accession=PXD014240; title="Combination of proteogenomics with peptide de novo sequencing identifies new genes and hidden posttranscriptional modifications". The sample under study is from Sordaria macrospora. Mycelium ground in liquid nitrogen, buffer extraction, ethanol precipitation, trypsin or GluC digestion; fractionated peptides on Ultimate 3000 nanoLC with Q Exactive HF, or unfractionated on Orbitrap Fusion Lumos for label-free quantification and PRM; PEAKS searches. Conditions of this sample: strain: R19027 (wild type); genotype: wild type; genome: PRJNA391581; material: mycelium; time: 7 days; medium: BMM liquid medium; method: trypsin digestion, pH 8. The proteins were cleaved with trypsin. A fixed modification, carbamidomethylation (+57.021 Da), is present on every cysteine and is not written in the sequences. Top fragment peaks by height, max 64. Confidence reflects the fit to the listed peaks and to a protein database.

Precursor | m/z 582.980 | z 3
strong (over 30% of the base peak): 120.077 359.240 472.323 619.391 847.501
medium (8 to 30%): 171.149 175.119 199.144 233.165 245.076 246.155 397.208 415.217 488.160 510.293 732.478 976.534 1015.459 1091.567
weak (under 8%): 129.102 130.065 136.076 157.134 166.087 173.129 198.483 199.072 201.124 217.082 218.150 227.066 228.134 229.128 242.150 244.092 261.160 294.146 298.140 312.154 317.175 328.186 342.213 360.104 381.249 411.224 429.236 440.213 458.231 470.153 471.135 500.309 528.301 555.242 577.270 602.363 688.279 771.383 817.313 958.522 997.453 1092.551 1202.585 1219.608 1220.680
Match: VVESIQDEDLFILAR (very high)
Mods: none
Calculated mass: 1745.9200 Da
Backbone bonds with an ion: 13 of 14
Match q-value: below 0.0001
Protein's organism: Sordaria macrospora
Precursor neutral mass: 1745.918 Da
Stretches of unproven order: none
What each peak is: 171.149 = a2, 173.129 = internal SI-CO, 175.119 = y1, 199.072 = internal ES-H2O, 199.144 = b2, 201.124 = internal SI, 217.082 = internal ES, 227.066 = internal DE-H2O, 229.128 = y2-NH3, 233.165 = internal LF-CO, 242.150 = internal IQ, 244.092 = internal QD, 245.076 = internal DE, 246.155 = y2, 261.160 = internal LF, 328.186 = b3, 342.213 = y3-NH3, 359.240 = y3, 360.104 = internal DED, 397.208 = b4-H2O, 415.217 = b4, 429.236 = internal VESI, 472.323 = y4, 488.160 = internal QDED, 500.309 = a5, 510.293 = b5-H2O, 528.301 = b5, 602.363 = y5-NH3, 619.391 = y5, 732.478 = y6, 771.383 = b7, 847.501 = y7, 958.522 = y8-H2O, 976.534 = y8, 997.453 = b9-H2O, 1015.459 = b9, 1091.567 = y9